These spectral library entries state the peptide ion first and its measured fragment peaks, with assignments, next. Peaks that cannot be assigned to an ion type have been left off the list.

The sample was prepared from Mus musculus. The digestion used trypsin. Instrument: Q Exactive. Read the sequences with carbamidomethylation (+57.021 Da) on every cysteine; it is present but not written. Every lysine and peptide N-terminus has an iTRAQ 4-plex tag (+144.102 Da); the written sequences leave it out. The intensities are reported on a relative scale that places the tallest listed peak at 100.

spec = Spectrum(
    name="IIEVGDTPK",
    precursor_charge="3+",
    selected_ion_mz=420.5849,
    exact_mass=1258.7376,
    ms2=[(102.055, 4, "E immonium"), (145.108, 29, "intact tag"), (194.637, 22, "y2++"), (230.197, 8, "a1"), (258.193, 19, "b1"), (291.215, 100, "y1"), (371.277, 16, "b2"), (388.267, 62, "y2"), (472.326, 6, "a3"), (489.313, 4, "y3"), (500.320, 49, "b3"), (599.388, 6, "b4"), (771.441, 5, "b6")]
)
Match probability: 99%

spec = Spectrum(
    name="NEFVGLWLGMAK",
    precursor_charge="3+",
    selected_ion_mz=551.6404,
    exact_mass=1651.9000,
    ms2=[(102.055, 2, "E immonium"), (104.053, 2, "M immonium"), (120.081, 4, "F immonium"), (145.108, 10, "intact tag"), (159.092, 20, "W immonium"), (274.188, 1, "y1-NH3"), (291.215, 100, "y1"), (362.252, 9, "y2"), (388.195, 3, "b2"), (493.293, 3, "y3"), (507.269, 2, "a3"), (533.290, 3, "y4-NH3"), (535.264, 7, "b3"), (606.337, 1, "a4"), (634.333, 5, "b4"), (663.396, 5, "y5"), (691.353, 19, "b5"), (776.443, 3, "a6"), (804.438, 11, "b6")]
)
Match probability: 99%